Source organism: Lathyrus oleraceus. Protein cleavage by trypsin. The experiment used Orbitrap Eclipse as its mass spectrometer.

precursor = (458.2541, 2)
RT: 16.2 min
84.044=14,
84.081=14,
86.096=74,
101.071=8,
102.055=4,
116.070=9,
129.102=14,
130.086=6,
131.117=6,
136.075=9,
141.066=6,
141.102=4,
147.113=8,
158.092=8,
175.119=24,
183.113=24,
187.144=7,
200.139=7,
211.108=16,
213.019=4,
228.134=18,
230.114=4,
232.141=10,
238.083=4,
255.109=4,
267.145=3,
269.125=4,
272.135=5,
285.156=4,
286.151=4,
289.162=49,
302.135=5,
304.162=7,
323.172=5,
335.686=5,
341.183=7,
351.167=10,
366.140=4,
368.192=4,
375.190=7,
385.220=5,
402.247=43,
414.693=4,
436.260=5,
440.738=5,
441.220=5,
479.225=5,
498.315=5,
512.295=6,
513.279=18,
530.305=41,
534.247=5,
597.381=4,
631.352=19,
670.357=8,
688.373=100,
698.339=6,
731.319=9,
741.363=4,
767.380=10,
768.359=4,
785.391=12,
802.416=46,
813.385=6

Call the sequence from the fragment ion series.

The 2+ precursor at m/z 458.2541 corresponds to a neutral mass of 914.494 Da.

y ions read from the C-terminal end; the starting point is water plus a proton (19.018):
y1 175.119: +156.101 = R
y2 232.141: +57.022 = G
y3 289.162: +57.021 = G
y4 402.247: +113.085 = L/I
y5 530.305: +128.058 = Q
y6 631.352: +101.047 = T
y7 688.373: +57.021 = G
y8 802.416: +114.043 = N
Remainder from the last y ion to MH+: 113.08 = L/I

Reading the b ions from the N-terminus, with a proton (1.007) as the start:
b2 228.134: +227.127 = a gap that may be A + R, or L/I + N, or Q + V (this step gives no order)
b3 285.156: +57.022 = G

Result: LNGTQIGGR, 914.493 Da (calculated). The masses do not tell L from I, so that choice is not read from the ladders.

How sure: secure
Ions assigned: 84.044: imm(Q-NH3) | 86.096: imm(L/I) | 101.071: imm(Q) | 158.092: y1-NH3 | 175.119: y1 | 200.139: a2 | 211.108: b2-NH3 | 228.134: b2 | 230.114: TQ internal | 232.141: y2 | 267.145: b3-H2O | 272.135: y3-NH3 | 285.156: b3 | 289.162: y3 | 335.686: y7-H2O++ | 368.192: b4-H2O | 385.220: y4-NH3 | 402.247: y4 | 513.279: y5-NH3 | 530.305: y5 | 631.352: y6 | 670.357: y7-H2O | 688.373: y7 | 785.391: y8-NH3 | 802.416: y8